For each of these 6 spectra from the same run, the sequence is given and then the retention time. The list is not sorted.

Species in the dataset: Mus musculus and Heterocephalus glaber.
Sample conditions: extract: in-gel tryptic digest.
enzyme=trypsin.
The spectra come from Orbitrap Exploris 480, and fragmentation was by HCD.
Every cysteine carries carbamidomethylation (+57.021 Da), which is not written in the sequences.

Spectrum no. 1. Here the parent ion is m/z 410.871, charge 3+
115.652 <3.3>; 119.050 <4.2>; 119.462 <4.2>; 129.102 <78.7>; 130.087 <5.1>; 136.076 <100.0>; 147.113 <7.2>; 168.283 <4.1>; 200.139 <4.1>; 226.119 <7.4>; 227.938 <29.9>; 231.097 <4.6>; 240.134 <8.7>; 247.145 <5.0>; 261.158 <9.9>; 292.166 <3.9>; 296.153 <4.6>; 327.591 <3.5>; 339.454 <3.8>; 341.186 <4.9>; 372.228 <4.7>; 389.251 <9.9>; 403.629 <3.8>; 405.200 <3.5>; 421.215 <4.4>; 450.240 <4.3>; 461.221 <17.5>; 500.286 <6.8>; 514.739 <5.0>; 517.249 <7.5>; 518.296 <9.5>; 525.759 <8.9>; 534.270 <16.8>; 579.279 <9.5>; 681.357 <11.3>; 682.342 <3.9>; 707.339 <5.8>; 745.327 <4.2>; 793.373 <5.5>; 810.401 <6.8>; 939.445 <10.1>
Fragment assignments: y1 = 147.11; y2 = 261.16; y3 = 389.25; y4 = 518.30; y5 = 681.36; y5^2 = 341.19; y6 = 810.40; y7 = 939.45; y8^2 = 534.27; b2 = 292.17; b3 = 421.22; y1-H2O = 129.10; y1-NH3 = 130.09; y3-NH3 = 372.23; y4-H2O = 500.29; y6-NH3 = 793.37; y7-H2O^2 = 461.22; y8-NH3^2 = 525.76; precursor-NH3^3 = 405.20; immonium Y = 136.08
Proposed sequence: YKEEYEKNK
Confidence: confident
Could also be: none
Eluted at 7.6 min

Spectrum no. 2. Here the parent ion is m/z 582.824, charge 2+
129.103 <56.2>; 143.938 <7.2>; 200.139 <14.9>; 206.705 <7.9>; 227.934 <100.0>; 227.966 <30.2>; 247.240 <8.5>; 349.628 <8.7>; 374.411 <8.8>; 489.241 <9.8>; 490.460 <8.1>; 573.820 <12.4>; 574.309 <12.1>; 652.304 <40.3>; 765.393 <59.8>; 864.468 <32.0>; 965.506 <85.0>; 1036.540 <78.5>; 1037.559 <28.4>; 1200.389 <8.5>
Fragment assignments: y4 = 489.24; y5 = 652.30; y6 = 765.39; y8 = 965.51; y9 = 1036.54; b2 = 200.14; precursor-H2O^2 = 573.82; precursor-NH3^2 = 574.31
Proposed sequence: KATVLYQGER
Confidence: confident
Could also be: none
Eluted at 19.2 min

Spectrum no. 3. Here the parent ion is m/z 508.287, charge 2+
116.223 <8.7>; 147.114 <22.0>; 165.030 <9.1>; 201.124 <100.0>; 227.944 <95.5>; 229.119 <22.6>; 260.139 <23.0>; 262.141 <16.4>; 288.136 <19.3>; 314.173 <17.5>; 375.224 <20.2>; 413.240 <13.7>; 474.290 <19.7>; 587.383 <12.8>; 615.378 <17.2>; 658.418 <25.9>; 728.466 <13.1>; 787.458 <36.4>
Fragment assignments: y1 = 147.11; y2 = 262.14; y3 = 375.22; y4 = 474.29; y5 = 587.38; y6 = 658.42; y7 = 787.46; b2 = 229.12; a2 = 201.12; int(LEA) = 314.17; int(EALV) = 413.24
Proposed sequence: DLEALVIDK
Confidence: confident
Could also be: none
Eluted at 43.0 min

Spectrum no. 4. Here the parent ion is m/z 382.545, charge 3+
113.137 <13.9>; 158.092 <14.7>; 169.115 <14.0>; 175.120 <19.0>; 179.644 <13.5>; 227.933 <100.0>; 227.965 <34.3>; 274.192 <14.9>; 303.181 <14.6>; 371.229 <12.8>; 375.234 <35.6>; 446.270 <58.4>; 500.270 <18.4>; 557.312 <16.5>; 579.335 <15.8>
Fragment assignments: y1 = 175.12; y2 = 274.19; y3 = 375.23; y4 = 446.27; b3 = 371.23; b4 = 500.27; y1-NH3 = 158.09; y5-H2O = 557.31
Proposed sequence: KELEAEATVR
Confidence: confident
Could also be: none
Eluted at 18.5 min

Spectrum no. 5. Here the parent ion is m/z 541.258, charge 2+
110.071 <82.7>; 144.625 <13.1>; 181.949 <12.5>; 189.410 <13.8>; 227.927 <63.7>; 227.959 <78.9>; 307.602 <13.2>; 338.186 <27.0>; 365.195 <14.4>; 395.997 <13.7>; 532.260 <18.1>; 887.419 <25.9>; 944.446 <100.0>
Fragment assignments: y2 = 338.19; y7 = 887.42; y8 = 944.45; b4 = 365.20; precursor-H2O^2 = 532.26; immonium H = 110.07
Proposed sequence: HGGLYSEYR
Confidence: confident
Could also be: none
Eluted at 20.7 min

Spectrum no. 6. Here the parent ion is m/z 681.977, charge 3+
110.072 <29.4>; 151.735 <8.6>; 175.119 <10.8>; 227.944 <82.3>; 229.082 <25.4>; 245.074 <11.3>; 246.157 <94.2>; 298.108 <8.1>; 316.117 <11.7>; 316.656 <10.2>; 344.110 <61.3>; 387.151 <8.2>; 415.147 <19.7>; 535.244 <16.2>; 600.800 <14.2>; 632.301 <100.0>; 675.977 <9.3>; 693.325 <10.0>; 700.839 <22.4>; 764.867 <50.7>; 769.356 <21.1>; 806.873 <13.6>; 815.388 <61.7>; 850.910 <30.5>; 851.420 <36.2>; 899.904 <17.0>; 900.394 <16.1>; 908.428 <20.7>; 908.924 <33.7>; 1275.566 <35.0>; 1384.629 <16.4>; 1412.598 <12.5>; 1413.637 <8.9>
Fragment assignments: y1 = 175.12; y2 = 246.16; y5 = 535.24; y6 = 632.30; y6^2 = 316.66; y7 = 769.36; y10^2 = 600.80; y12^2 = 700.84; y13^2 = 764.87; y14^2 = 815.39; y15^2 = 850.91; y16^2 = 908.43; b2 = 229.08; b3 = 344.11; b4 = 415.15; b11 = 1275.57; y14-NH3^2 = 806.87; y16-NH3^2 = 899.90; a3 = 316.12; a4 = 387.15; precursor-H2O^3 = 675.98; immonium H = 110.07; y16^2 13C = 908.92
Proposed sequence: (+42.01)-GEDATQAERFQHPSSDAR
Confidence: confident
Could also be: none
Eluted at 23.9 min